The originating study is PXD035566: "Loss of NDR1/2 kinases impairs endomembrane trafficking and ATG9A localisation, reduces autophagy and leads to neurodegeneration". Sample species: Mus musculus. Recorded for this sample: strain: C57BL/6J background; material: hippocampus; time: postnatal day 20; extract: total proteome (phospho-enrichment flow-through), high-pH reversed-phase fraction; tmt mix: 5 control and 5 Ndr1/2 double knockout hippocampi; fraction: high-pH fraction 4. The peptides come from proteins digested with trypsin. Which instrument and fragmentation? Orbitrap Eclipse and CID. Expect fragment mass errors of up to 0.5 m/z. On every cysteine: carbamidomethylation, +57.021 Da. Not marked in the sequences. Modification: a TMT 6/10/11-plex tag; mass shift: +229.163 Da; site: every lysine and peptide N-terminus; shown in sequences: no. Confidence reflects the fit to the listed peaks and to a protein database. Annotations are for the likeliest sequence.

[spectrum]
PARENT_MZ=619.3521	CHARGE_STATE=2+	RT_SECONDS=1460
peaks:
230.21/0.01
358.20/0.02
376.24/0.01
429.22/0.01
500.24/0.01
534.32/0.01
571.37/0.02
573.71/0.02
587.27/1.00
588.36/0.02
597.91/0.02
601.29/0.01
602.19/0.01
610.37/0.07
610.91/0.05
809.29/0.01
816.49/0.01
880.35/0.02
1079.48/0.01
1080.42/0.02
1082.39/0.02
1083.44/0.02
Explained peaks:
376.24 → y1
534.32 → y3
500.24 → b3
610.37 → p-H2O++
Ranked matches:
  QAAGM(+15.99)SAK: 0.90
Mods: oxidation on M5
Calculated monoisotopic mass: 1236.6902 Da
Mass error: -0.4 ppm
Explained intensity: 8%
Bonds covered: 3 of 7
Source protein: Phospholipid phosphatase-related protein type 4 (Plppr4, Q7TME0)
Residues: 46-53
Protein's organism: Mus musculus
Measured neutral mass: 1236.690 Da
Order taken from the database: Q1-A3, G4-M5, S6-A7